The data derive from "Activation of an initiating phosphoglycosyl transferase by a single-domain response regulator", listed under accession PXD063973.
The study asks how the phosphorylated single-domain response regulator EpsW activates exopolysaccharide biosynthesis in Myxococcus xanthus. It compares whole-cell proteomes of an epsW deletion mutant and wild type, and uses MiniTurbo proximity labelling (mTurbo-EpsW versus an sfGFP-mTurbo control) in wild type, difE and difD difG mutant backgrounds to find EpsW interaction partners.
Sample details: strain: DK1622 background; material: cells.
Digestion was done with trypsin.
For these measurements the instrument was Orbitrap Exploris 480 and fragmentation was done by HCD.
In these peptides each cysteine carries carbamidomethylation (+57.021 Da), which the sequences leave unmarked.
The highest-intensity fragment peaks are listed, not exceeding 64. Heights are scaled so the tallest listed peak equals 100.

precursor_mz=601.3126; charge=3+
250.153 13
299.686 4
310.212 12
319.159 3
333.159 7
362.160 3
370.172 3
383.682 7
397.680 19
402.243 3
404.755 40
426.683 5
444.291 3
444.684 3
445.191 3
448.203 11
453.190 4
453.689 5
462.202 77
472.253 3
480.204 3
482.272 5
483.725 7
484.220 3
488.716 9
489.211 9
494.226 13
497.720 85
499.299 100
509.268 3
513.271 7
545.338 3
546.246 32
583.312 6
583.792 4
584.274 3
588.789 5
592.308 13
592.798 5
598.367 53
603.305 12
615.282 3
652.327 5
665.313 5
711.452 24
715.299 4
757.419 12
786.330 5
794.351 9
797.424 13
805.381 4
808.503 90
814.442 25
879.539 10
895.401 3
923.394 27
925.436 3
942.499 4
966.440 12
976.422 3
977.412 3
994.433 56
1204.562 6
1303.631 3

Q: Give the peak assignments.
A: 402.243 [y3 +VQR] | 499.299 [y4 +P] | 250.153 [y4^2] | 598.367 [y5 +V] | 299.686 [y5^2] | 711.452 [y6 +I] | 808.503 [y7 +P] | 404.755 [y7^2] | 879.539 [y8 +A] | 797.424 [y14^2] | 665.313 [b6] | 333.159 [b6^2] | 794.351 [b7 +E] | 397.680 [b7^2] | 923.394 [b8 +E] | 462.202 [b8^2] | 994.433 [b9 +A] | 497.720 [b9^2] | 546.246 [b10^2 +P] | 1204.562 [b11 +I] | 1303.631 [b12 +V] | 652.327 [b12^2] | 482.272 [y4-NH3] | 453.689 [b8-NH3^2] | 976.422 [b9-H2O] | 977.412 [b9-NH3] | 488.716 [b9-H2O^2] | 489.211 [b9-NH3^2] | 895.401 [a8] | 966.440 [a9] | 310.212 [int. PIV]

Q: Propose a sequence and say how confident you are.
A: AHDRGQEEAPIVPVQR [very high, 99%]

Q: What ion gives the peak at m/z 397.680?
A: Ion: b7^2. m/z: 397.680. Corresponds to the first 7 residues (AHDRGQE), charge 2+.